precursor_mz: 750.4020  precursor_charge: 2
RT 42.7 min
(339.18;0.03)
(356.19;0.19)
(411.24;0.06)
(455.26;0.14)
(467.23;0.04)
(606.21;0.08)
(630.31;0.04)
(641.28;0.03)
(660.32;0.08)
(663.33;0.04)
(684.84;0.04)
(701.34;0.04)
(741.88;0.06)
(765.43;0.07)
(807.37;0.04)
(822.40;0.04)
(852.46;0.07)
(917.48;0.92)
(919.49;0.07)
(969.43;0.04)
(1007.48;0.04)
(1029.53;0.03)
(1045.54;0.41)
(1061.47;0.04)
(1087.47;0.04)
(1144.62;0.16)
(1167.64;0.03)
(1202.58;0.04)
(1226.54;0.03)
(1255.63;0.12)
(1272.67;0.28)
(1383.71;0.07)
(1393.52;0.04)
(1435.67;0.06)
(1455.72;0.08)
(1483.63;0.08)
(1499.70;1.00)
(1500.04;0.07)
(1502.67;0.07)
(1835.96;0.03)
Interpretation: VQQVQP(ox)AM(ox)QAVIR - 0.35; else something else - 0.65
What each peak is: y8 = 917.48, y9 = 1045.54, y11 = 1272.67, b3 = 356.19, y10 = 1144.62, b4 = 455.26, y11-NH3 = 1255.63, y12-NH3 = 1383.71, prec-NH3^2 = 741.88

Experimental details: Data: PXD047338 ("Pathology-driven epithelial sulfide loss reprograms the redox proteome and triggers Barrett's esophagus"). The sample analysed here came from Homo sapiens. The study examines protein persulfidation and total proteome changes in esophageal epithelium across healthy squamous, reflux-exposed (GERD) and metaplastic (Barrett's esophagus) tissue from patients. Experimental models altering hydrogen sulfide levels are also used. Experimental condition: material: esophageal biopsy. The proteins had been digested by trypsin. These spectra were measured on timsTOF Pro 2.